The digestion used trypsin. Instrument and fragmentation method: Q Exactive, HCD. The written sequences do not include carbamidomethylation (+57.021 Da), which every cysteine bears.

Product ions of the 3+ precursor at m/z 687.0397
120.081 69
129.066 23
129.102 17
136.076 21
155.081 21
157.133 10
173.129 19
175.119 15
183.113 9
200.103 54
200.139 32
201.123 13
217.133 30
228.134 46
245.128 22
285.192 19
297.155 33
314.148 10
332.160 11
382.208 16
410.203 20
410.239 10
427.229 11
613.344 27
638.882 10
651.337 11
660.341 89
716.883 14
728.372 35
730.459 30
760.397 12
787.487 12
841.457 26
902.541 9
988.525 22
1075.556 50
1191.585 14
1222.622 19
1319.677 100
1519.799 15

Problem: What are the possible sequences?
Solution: AGALNISLPFSFIDFYRK
Conf.: almost certain, 99%

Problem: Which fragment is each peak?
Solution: immonium F at 120.081 | b2 at 129.066 | y1-H2O at 129.102 | immonium Y at 136.076 | internal IS-CO at 173.129 | internal IS-H2O at 183.113 | b3 at 200.103 | internal LN-CO at 200.139 | internal IS at 201.123 | internal PF-CO at 217.133 | internal LN at 228.134 | internal PF at 245.128 | internal PFS-H2O at 314.148 | internal PFS at 332.160 | b5-NH3 at 410.203 | b5 at 427.229 | y4 at 613.344 | y10-H2O(2+) at 651.337 | y10(2+) at 660.341 | y11(2+) at 716.883 | y5 at 728.372 | y12(2+) at 760.397 | y6 at 841.457 | y7 at 988.525 | y8 at 1075.556 | y9 at 1222.622 | y10 at 1319.677 | y12 at 1519.799

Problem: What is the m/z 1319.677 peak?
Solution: The peak at m/z 1319.677 belongs to y10, i.e. the last 10 residues (PFSFIDFYRK), charge 1+.